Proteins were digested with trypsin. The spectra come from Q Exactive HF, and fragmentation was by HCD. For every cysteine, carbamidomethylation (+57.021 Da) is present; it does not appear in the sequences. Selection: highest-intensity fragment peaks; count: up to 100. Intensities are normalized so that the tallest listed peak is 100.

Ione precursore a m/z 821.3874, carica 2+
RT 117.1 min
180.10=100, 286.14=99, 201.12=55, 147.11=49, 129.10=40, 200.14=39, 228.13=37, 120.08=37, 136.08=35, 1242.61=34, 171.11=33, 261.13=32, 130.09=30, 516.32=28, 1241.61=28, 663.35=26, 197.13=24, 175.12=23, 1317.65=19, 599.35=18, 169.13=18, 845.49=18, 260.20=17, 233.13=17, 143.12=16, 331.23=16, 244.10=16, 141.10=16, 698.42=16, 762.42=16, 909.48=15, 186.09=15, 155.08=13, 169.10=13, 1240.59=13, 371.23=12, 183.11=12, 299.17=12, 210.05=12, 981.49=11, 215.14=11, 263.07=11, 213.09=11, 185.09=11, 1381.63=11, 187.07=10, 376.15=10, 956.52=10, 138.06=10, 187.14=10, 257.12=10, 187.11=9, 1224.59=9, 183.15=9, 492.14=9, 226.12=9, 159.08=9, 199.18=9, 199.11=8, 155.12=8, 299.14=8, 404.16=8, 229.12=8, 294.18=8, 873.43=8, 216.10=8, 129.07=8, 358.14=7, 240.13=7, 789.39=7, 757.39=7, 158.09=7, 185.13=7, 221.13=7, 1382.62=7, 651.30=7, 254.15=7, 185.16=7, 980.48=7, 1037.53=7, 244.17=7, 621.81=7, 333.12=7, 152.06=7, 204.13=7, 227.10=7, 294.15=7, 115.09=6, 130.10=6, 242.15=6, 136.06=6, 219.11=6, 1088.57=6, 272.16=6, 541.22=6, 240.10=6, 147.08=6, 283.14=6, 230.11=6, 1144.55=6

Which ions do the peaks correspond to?
* 147.11 = y1
* 260.20 = y2
* 331.23 = y3
* 516.32 = y5
* 663.35 = y6
* 762.42 = y7
* 909.48 = y8
* 1037.53 = y9
* 1381.63 = y12
* 261.13 = b2
* 376.15 = b3
* 129.10 = y1-H2O
* 130.09 = y1-NH3
* 599.35 = y6-CH4SO
* 698.42 = y7-CH4SO
* 845.49 = y8-CH4SO
* 1317.65 = y12-CH4SO
* 197.13 = b2-CH4SO
* 541.22 = b5-CH4SO
* 233.13 = a2
* 257.12 = int GQA
* 333.12 = int M[+15.9949]GQ
* 358.14 = int NDQ
* 404.16 = int M[+15.9949]GQA
* 492.14 = int M[+15.9949]DND
* 120.08 = immonium F

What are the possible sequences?
LM[+15.9949]DNDQFVM[+15.9949]GQALK 99%

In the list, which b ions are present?
b2 and b3.

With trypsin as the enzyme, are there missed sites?
The peptide contains none.